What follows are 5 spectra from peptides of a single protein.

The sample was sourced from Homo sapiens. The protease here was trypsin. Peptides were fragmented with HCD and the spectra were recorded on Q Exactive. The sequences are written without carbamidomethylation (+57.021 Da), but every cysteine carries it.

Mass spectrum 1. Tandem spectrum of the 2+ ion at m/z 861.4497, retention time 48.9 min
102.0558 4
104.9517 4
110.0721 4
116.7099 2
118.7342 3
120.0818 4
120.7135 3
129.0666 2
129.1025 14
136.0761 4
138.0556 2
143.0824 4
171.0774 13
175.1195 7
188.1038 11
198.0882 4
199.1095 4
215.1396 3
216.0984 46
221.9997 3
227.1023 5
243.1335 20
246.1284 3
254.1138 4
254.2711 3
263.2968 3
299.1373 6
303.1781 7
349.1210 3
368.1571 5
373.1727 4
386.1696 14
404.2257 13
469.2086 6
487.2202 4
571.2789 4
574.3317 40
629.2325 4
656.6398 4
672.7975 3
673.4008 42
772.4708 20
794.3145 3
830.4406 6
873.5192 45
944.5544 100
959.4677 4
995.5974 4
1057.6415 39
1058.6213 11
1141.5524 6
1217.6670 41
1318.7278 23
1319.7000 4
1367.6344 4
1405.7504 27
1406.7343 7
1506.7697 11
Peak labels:
| m/z | ion |
|---|---|
| 129.0666 | internal GA |
| 175.1195 | y1 |
| 188.1038 | a2 |
| 198.0882 | b2-H2O |
| 215.1396 | internal LT |
| 216.0984 | b2 |
| 299.1373 | b3-H2O |
| 303.1781 | y3 |
| 349.1210 | internal STC |
| 386.1696 | b4-H2O |
| 404.2257 | y4 |
| 487.2202 | b5-H2O |
| 574.3317 | y6 |
| 673.4008 | y7 |
| 772.4708 | y8 |
| 873.5192 | y9 |
| 944.5544 | y10 |
| 1057.6415 | y11 |
| 1217.6670 | y12 |
| 1318.7278 | y13 |
| 1405.7504 | y14 |
Match: NTTSTCIATVVGLTGAR (confidence 99%)

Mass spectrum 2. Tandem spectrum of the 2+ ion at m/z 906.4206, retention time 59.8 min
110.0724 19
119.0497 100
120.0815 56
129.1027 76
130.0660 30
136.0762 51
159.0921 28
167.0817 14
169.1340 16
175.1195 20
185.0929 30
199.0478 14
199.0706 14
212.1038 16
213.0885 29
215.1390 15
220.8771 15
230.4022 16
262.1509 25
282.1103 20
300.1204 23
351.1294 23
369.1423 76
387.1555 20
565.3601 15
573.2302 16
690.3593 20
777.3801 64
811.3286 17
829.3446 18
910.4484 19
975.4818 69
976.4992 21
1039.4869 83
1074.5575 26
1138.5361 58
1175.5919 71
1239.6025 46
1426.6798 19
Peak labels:
| m/z | ion |
|---|---|
| 120.0815 | imm(F) |
| 159.0921 | imm(W) |
| 175.1195 | y1 |
| 185.0929 | a2 |
| 213.0885 | b2 |
| 282.1103 | b3-H2O |
| 300.1204 | b3 |
| 369.1423 | b4-H2O |
| 387.1555 | b4 |
| 573.2302 | b5 |
| 910.4484 | y7 |
| 1039.4869 | y8 |
| 1074.5575 | y9-CH4SO |
| 1138.5361 | y9 |
| 1239.6025 | y10 |
Match: DPSSWTVEDVM[Oxidation]QFVR (confidence 99%)

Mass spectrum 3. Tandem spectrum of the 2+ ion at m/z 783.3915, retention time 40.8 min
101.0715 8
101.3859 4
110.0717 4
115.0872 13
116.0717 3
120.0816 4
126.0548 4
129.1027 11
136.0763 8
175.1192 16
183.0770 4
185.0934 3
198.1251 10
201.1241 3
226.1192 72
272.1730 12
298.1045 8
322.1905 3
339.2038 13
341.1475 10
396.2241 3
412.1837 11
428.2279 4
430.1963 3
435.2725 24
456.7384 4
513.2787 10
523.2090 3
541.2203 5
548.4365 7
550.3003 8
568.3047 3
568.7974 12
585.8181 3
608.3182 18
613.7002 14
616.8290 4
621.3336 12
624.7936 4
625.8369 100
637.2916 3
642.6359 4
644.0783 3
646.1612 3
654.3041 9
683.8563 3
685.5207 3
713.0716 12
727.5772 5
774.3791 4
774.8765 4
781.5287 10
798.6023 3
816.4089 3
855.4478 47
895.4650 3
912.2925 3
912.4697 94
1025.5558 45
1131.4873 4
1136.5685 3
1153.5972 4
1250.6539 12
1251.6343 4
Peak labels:
| m/z | ion |
|---|---|
| 101.0715 | imm(Q) |
| 110.0717 | imm(H) |
| 120.0816 | imm(F) |
| 175.1192 | y1 |
| 183.0770 | b2-H2O |
| 198.1251 | internal PQ-CO |
| 226.1192 | internal PQ |
| 298.1045 | b3-H2O |
| 322.1905 | y2 |
| 339.2038 | internal PQL |
| 341.1475 | internal DPQ |
| 396.2241 | internal PQLG |
| 412.1837 | internal ADPQ |
| 428.2279 | y7++ |
| 435.2725 | y3 |
| 456.7384 | y8++ |
| 513.2787 | y9++ |
| 523.2090 | b5-H2O |
| 541.2203 | b5 |
| 550.3003 | y4 |
| 568.3047 | y10-H2O++ |
| 568.7974 | y10-NH3++ |
| 616.8290 | y11-H2O++ |
| 621.3336 | y5 |
| 625.8369 | y11++ |
| 637.2916 | b6-NH3 |
| 654.3041 | b6 |
| 774.3791 | precursor-H2O++ |
| 774.8765 | precursor-NH3++ |
| 855.4478 | y7 |
| 912.4697 | y8 |
| 1025.5558 | y9 |
| 1136.5685 | y10-NH3 |
| 1153.5972 | y10 |
| 1250.6539 | y11 |
Match: EADPQLGPHADLFR (confidence 99%)

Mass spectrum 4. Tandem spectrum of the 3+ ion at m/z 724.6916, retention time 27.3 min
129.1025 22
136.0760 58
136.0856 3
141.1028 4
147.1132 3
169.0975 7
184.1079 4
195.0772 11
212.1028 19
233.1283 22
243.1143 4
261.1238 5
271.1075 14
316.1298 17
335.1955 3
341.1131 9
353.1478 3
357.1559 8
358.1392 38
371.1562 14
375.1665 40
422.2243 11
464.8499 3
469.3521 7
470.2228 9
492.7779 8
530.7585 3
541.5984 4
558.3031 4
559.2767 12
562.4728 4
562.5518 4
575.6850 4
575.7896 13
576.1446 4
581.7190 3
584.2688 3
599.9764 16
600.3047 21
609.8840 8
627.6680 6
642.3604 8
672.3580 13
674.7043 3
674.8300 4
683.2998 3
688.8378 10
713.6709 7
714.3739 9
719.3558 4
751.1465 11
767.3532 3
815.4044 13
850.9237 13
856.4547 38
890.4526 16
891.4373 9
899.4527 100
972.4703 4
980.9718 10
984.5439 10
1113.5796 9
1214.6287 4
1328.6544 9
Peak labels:
| m/z | ion |
|---|---|
| 129.1025 | y1-H2O |
| 136.0760 | imm(Y) |
| 141.1028 | internal PA-CO |
| 147.1132 | y1 |
| 169.0975 | internal PA |
| 184.1079 | a2 |
| 195.0772 | b2-NH3 |
| 212.1028 | b2 |
| 233.1283 | internal PY-CO |
| 261.1238 | internal PY |
| 335.1955 | y3 |
| 357.1559 | b3-H2O |
| 358.1392 | b3-NH3 |
| 371.1562 | internal PASD |
| 375.1665 | b3 |
| 422.2243 | y4 |
| 470.2228 | internal PASDV |
| 492.7779 | y9++ |
| 559.2767 | y5 |
| 584.2688 | internal PASDVN |
| 672.3580 | y6 |
| 714.3739 | y13++ |
| 815.4044 | y15++ |
| 850.9237 | y16++ |
| 856.4547 | y8 |
| 890.4526 | y17-H2O++ |
| 899.4527 | y17++ |
| 972.4703 | y18-NH3++ |
| 980.9718 | y18++ |
| 984.5439 | y9 |
| 1113.5796 | y10 |
| 1214.6287 | y11 |
| 1328.6544 | y12 |
Match: NPYPASDVNTEKPSIHSSTK (confidence 99%)

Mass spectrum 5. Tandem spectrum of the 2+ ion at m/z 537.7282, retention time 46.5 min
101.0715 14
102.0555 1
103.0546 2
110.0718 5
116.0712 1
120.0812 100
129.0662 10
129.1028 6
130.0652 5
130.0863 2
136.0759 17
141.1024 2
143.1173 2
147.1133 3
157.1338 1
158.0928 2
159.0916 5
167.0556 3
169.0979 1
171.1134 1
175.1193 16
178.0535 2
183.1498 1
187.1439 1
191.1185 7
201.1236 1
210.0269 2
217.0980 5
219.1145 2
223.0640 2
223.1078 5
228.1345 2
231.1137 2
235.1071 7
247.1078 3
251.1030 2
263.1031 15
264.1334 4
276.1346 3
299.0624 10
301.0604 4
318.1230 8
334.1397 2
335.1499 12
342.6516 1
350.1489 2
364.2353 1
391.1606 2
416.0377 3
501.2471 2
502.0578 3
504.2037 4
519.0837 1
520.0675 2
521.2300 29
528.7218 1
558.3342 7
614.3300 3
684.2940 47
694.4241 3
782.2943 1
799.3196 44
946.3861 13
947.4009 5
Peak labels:
| m/z | ion |
|---|---|
| 101.0715 | a2 |
| 120.0812 | imm(F) |
| 129.0662 | b2 |
| 136.0759 | imm(Y) |
| 158.0928 | y1-NH3 |
| 159.0916 | imm(W) |
| 175.1193 | y1 |
| 191.1185 | internal AF-CO |
| 219.1145 | internal AF |
| 235.1071 | internal FD-CO |
| 263.1031 | internal FD |
| 276.1346 | b3 |
| 318.1230 | y2-NH3 |
| 334.1397 | y4-NH3++ |
| 335.1499 | y2 |
| 342.6516 | y4++ |
| 350.1489 | internal YW |
| 391.1606 | b4 |
| 504.2037 | y3-NH3 |
| 521.2300 | y3 |
| 528.7218 | precursor-H2O++ |
| 684.2940 | y4 |
| 782.2943 | y5-NH3 |
| 799.3196 | y5 |
| 946.3861 | y6 |
Match: GAFDYWCR (confidence 99%)

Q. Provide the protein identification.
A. Polycomb protein SCMH1 (SCMH1, Q96GD3).

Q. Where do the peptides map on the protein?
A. NTTSTCIATVVGLTGAR (71-87), GAFDYWCR (206-213), NPYPASDVNTEKPSIHSSTK (244-263), DPSSWTVEDVMQFVR (589-603), EADPQLGPHADLFR (604-617).

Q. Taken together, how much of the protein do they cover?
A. 74 of its 660 residues (11%).